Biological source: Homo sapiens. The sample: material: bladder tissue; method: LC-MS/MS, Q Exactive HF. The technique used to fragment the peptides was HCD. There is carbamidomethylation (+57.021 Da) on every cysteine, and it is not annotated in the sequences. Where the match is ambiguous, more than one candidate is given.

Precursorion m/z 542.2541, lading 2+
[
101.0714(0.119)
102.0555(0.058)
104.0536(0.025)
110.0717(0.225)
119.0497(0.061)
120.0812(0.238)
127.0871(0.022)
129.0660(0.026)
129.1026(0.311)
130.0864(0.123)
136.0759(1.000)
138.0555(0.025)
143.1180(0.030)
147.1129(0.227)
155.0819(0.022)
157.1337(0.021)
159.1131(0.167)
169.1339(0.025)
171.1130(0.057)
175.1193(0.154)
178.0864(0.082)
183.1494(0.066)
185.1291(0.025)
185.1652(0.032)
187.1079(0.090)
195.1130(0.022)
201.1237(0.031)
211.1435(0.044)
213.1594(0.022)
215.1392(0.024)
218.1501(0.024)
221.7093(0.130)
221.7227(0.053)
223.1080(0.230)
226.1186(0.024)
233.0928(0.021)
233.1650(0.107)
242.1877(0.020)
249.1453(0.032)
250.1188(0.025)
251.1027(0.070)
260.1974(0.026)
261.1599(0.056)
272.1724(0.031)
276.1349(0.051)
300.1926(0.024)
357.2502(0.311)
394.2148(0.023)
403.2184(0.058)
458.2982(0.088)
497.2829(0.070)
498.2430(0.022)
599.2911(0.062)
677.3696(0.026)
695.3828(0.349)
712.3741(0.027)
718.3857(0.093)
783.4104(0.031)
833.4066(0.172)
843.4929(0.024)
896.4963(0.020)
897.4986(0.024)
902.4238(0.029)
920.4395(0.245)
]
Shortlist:
- YSDMETPLK, probability 0.99
Formula: C47H74N10O17S
Intensity explained: 53%
Precursor neutral mass: 1082.494 Da
Peak annotations:
* 102.0555 = imm. E
* 104.0536 = imm. M
* 129.1026 = y1-H2O
* 130.0864 = y1-NH3
* 136.0759 = imm. Y
* 147.1129 = y1
* 183.1494 = int. PL-CO
* 211.1435 = int. PL
* 223.1080 = a2
* 233.0928 = b2-H2O
* 242.1877 = y2-H2O
* 251.1027 = b2
* 260.1974 = y2
* 357.2502 = y3
* 458.2982 = y4
* 718.3857 = y6
* 833.4066 = y7
* 902.4238 = y8-H2O
* 920.4395 = y8